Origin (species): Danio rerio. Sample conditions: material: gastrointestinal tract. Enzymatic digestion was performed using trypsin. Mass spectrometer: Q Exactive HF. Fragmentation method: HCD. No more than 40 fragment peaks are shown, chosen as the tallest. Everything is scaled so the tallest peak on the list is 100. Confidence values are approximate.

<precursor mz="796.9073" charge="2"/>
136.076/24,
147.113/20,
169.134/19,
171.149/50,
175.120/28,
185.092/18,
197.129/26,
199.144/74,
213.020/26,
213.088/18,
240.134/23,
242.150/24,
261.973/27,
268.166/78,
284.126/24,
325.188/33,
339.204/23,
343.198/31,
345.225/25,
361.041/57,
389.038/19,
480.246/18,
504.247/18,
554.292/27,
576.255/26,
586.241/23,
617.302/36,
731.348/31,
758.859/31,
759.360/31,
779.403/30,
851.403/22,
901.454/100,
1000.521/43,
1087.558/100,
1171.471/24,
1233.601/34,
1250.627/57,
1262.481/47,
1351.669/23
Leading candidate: AGLTYSVGINHFADK (prob. 99%)
Mods: none
Molecular formula: C72H109N19O22
Explained intensity: 42%
Cleavages seen: 9 of 14
Measured neutral mass: 1591.800 Da
Fragment assignments: y1 = 147.113, y4 = 480.246, y5 = 617.302, y6 = 731.348, y8 = 901.454, y9 = 1000.521, y10 = 1087.558, y11 = 1250.627, y12 = 1351.669, b3 = 242.150, b4 = 343.198, y11-NH3 = 1233.601, b4-H2O = 325.188, imm Y = 136.076